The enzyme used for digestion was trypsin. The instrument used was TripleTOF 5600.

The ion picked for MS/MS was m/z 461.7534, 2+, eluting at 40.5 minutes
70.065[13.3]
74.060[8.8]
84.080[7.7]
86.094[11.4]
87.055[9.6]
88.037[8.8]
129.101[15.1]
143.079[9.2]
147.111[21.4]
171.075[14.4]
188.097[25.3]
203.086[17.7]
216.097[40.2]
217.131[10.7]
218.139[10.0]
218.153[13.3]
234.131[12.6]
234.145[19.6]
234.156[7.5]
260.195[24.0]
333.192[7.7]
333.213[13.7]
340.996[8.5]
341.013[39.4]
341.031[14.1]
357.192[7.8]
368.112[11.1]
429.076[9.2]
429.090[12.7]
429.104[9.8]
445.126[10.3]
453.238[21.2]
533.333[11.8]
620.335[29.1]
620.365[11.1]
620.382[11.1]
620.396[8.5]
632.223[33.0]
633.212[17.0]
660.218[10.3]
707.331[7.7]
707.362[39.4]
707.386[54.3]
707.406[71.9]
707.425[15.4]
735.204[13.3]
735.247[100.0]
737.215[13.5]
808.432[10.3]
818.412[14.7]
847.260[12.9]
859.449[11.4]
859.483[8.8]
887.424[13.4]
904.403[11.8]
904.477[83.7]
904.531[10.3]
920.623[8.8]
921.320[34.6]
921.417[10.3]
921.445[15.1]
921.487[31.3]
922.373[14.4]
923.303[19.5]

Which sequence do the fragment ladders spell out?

The 2+ precursor at m/z 461.7534 corresponds to a neutral mass of 921.492 Da.

Starting from water plus a proton (19.018), the y series reads from the C-terminus:
y1 147.111: +128.093 = K
y2 234.145: +87.034 = S
y3 333.213: +99.068 = V
y5 533.333: +200.120 = a gap that could be L/I + S, or T + V
y6 620.365: +87.032 = S
y7 707.386: +87.021 = S
y8 808.432: +101.046 = T
Last y ion to MH+: 114.07 = N

The steps fix NTSS[200.120]VSK, where a mass stands for residues that they leave open.

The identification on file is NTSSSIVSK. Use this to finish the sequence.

The gap of 200.120 is SI, calculated 200.116.
Its calculated mass is 921.477 Da, and the precursor gives 921.492.

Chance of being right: 0.99
Fragment ions: 147.11 -> y1 | 234.15 -> y2 | 333.21 -> y3 | 533.33 -> y5 | 620.37 -> y6 | 707.39 -> y7 | 808.43 -> y8 | 216.10 -> b2 | 129.10 -> y1-H2O | 87.06 -> a1 | 188.10 -> a2 | 453.24 -> precursor-NH3++ | 74.06 -> T immonium | 84.08 -> K-NH3 immonium | 86.09 -> L/I immonium